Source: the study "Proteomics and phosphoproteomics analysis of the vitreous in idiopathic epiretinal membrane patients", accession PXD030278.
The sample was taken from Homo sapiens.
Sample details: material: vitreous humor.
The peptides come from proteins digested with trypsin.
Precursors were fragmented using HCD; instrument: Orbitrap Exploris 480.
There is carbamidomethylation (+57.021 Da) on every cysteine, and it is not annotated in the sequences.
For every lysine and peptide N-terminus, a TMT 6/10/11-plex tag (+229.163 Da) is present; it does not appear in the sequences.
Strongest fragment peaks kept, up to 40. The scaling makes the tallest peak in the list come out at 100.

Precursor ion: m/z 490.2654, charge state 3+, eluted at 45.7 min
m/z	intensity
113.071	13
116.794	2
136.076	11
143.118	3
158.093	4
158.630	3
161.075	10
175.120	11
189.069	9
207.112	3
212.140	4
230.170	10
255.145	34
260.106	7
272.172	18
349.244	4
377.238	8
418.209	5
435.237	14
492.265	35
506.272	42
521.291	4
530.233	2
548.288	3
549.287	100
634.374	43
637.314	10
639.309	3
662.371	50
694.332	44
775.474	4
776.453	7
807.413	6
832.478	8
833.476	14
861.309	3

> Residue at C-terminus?
Arginine, i.e. R.

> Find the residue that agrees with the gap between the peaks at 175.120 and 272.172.
The step is 97.052; proline (P) has residue mass 97.053 and matches it.

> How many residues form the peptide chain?
Residues: 11.

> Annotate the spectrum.
immonium Y: 136.076
y1-NH3: 158.093
internal GM-CO: 161.075
y1: 175.120
internal GM: 189.069
whole tag: 230.170
y2-NH3: 255.145
internal GMA: 260.106
y2: 272.172
a1: 349.244
b1: 377.238
y3-NH3: 418.209
y3: 435.237
b2: 492.265
y4: 506.272
a3: 521.291
b3: 549.287
a4: 634.374
y5: 637.314
b4: 662.371
y6: 694.332
y7: 807.413
b6: 832.478

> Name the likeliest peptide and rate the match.
FDGILGMAYPR
How sure: 0.99
Other contenders: nothing close

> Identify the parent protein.
Cathepsin D (CTSD, P07339), residues 195 to 205.

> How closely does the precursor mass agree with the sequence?
From the calculated m/z, 490.2655, an error of -0.2 ppm follows.

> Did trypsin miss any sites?
No.

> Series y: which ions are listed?
y1, y2, y3, y4, y5, y6 and y7.